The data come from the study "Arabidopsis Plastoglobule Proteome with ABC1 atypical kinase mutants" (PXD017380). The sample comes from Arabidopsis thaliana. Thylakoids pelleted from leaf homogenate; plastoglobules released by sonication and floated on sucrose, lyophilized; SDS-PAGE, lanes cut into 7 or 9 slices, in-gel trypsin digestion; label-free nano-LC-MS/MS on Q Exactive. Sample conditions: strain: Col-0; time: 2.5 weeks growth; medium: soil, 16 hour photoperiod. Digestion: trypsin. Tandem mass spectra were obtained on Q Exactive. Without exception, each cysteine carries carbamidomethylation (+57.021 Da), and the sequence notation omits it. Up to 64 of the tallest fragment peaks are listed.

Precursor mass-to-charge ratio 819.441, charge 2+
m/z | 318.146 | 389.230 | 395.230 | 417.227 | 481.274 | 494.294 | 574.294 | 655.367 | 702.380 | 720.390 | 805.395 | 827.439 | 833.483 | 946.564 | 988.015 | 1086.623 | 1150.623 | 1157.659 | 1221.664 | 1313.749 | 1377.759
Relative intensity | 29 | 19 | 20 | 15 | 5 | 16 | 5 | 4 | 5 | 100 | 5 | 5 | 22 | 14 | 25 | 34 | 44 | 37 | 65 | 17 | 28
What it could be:
1. M[Oxidation]LGVAGM[Oxidation]LLPEVFTK (0.99)
Molecular formula: C74H124N16O21S2; Intensity explained: 85%; Bond coverage: 9 of 14; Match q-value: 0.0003
Fragment matches: b3 = 318.15 | y3 = 395.23 | y4 = 494.29 | y6-H2O = 702.38 | y6 = 720.39 | b8 = 805.40 | y7 = 833.48 | y8 = 946.56 | y10-CH4SO = 1086.62 | y10 = 1150.62 | y11-CH4SO = 1157.66 | y11 = 1221.66 | y13-CH4SO = 1313.75 | y13 = 1377.76